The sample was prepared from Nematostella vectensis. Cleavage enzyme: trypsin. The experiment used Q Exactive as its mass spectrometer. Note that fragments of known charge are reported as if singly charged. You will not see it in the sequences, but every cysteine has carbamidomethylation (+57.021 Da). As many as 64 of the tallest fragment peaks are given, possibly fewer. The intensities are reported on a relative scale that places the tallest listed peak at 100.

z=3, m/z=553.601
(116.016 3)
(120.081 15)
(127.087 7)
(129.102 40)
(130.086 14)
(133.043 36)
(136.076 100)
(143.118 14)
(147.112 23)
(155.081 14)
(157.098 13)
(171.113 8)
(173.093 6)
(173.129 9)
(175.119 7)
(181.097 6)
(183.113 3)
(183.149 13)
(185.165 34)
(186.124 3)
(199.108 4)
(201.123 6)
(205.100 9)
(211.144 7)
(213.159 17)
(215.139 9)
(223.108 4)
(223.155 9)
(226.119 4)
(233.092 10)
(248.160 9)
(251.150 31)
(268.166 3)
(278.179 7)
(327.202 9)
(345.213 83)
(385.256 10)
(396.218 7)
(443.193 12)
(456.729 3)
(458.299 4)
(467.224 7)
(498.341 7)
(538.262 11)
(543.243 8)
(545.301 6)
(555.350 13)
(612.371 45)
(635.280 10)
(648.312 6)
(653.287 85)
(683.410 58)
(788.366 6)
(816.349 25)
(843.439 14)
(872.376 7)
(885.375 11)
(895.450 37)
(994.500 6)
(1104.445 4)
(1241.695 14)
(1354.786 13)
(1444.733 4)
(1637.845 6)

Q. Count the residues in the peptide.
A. Residues: 15.

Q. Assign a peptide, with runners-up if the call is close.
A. HLTDADYCAGPLPTK, 99%

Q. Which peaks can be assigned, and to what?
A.
- int. GP-CO, 127.087
- y_1-H2O, 129.102
- y_1-NH3, 130.086
- imm(C(cam)), 133.043
- imm(Y), 136.076
- y_1, 147.112
- int. GP, 155.081
- int. PT-CO, 171.113
- int. PT-H2O, 181.097
- int. PL-CO, 183.149
- int. PT, 199.108
- int. PL, 211.144
- int. LT, 215.139
- a_2, 223.155
- int. AGP, 226.119
- y_2, 248.160
- b_2, 251.150
- int. GPL, 268.166
- y_5²⁺, 278.179
- y_3-H2O, 327.202
- y_3, 345.213
- y_4, 458.299
- b_4, 467.224
- b_5, 538.262
- y_5, 555.350
- y_6, 612.371
- b_6-H2O, 635.280
- b_6, 653.287
- y_7, 683.410
- b_7, 816.349
- y_8, 843.439
- b_10, 1104.445

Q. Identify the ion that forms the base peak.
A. At m/z 136.076: imm(Y), corresponding to the immonium ion of tyrosine.

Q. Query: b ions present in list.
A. b2, b4, b5, b6, b7 and b10.

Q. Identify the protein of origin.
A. SEA domain-containing protein (NEMVEDRAFT_v1g246998, A7SRT5), residues 332 to 346.